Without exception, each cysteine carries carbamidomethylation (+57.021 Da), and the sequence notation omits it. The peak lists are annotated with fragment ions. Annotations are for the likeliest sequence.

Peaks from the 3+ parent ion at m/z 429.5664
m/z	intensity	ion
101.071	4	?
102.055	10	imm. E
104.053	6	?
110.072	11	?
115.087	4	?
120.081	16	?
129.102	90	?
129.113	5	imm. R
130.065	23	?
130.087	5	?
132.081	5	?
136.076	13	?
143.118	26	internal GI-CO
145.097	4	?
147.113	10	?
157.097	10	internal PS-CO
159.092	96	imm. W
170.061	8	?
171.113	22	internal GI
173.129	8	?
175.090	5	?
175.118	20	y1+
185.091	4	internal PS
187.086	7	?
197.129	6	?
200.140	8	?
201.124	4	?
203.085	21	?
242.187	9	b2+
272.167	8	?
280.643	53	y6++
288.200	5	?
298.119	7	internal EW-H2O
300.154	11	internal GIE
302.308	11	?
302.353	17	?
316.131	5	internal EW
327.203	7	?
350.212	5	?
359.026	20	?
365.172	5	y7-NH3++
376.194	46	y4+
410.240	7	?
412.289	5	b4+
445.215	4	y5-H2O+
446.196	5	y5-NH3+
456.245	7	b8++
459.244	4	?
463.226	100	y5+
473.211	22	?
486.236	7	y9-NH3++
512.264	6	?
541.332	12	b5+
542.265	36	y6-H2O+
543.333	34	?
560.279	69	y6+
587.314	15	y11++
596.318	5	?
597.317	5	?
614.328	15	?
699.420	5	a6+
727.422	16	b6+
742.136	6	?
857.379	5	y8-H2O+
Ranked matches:
1. LKGIEWPSGGSR | 99%
Mods: none; Elemental formula: C57H91N17O17; Calculated monoisotopic mass: 1285.6779 Da; Precursor error: -0.4 ppm; Matched intensity: 59%; Backbone bonds with an ion: 8 of 11; Neutral mass: 1285.677 Da

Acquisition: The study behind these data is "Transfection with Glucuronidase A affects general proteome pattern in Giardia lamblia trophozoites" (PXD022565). Source organism: Giardia duodenalis assemblage B. Trophozoite pellets lysed in 8 M urea, reduced, alkylated, acetone precipitated, trypsin digested; 500 ng injected in triplicate on EASY-nLC 1000 C18 60 min gradient, Q Exactive HF, top-15 data-dependent acquisition. The sample: strain: WBC6; material: trophozoites; genotype: wild type (untransfected); medium: modified TYI-S-33. Digest: trypsin. Run on Q Exactive HF, fragmented with HCD.